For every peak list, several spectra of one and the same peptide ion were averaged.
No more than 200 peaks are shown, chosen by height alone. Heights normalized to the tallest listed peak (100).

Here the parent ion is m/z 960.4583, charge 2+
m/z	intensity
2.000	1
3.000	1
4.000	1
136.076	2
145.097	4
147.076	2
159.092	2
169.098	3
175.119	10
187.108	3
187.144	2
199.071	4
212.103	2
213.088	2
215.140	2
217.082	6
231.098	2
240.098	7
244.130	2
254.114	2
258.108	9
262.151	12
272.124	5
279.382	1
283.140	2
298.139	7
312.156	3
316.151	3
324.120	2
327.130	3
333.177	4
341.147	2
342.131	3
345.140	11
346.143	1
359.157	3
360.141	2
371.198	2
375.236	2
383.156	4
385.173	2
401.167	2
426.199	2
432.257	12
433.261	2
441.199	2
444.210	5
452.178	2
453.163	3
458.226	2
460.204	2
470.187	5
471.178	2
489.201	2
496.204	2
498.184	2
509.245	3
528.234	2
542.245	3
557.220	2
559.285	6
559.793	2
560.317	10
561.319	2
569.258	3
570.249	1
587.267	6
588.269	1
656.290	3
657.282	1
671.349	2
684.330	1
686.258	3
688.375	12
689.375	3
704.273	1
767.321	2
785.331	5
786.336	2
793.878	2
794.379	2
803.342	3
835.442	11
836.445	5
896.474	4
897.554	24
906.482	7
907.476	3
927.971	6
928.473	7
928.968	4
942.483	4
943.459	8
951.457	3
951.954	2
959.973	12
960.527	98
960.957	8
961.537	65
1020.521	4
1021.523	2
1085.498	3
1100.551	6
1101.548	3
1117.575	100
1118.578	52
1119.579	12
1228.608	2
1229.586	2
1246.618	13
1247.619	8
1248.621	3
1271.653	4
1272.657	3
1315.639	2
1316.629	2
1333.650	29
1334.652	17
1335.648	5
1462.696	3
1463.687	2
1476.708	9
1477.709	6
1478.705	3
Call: VSEQE[+14.0157]SEPNAFQQGISR (almost certain, 98%)
PTMs: methylation on E5; Species: Escherichia coli
Fragment annotation: 169.098: b(2)-H2O, 175.119: y(1), 187.108: b(2), 199.071: internal-SE-H2O, 212.103: internal-PN, 213.088: internal-E[+14.0157]S-H2O, 217.082: internal-SE, 231.098: internal-E[+14.0157]S, 240.098: internal-EQ-H2O, 244.130: internal-QE[+14.0157]-CO, 254.114: internal-QE[+14.0157]-H2O, 258.108: internal-EQ, 262.151: y(2), 272.124: internal-QE[+14.0157], 283.140: internal-PNA, 298.139: b(3)-H2O, 316.151: b(3), 327.130: internal-SEQ-H2O, 341.147: internal-EPN, 342.131: internal-E[+14.0157]SE-H2O, 345.140: internal-SEQ, 346.143: internal-SEQ 13C, 359.157: internal-QE[+14.0157]S, 360.141: internal-E[+14.0157]SE, 375.236: y(3), 383.156: internal-EQE[+14.0157]-H2O, 401.167: internal-EQE[+14.0157], 426.199: b(4)-H2O, 432.257: y(4), 433.261: y(4) 13C, 444.210: b(4), 560.317: y(5), 561.319: y(5) 13C, 569.258: b(5)-H2O, 587.267: b(5), 588.269: b(5) 13C, 656.290: b(6)-H2O, 657.282: b(6)-H2O 13C, 671.349: y(6)-NH3, 688.375: y(6), 689.375: y(6) 13C, 785.331: b(7)-H2O, 786.336: b(7)-H2O 13C, 793.878: y(14)-H2O(2+), 794.379: y(14)-H2O(2+) 13C, 803.342: b(7), 835.442: y(7), 836.445: y(7) 13C, 906.482: y(8), 907.476: y(8) 13C, 951.457: precursor-H2O(2+), 951.954: precursor-H2O(2+) 13C, 1020.521: y(9), 1021.523: y(9) 13C, 1100.551: y(10)-NH3, 1101.548: y(10)-NH3 13C, 1117.575: y(10), 1118.578: y(10) 13C, 1119.579: y(10) 13C2, 1228.608: y(11)-H2O, 1229.586: y(11)-NH3, 1246.618: y(11), 1247.619: y(11) 13C, 1248.621: y(11) 13C2, 1315.639: y(12)-H2O, 1316.629: y(12)-NH3, 1333.650: y(12), 1334.652: y(12) 13C, 1335.648: y(12) 13C2, 1476.708: y(13), 1477.709: y(13) 13C, 1478.705: y(13) 13C2

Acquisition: The sample material stems from Escherichia coli. Note that fragmentation was by HCD.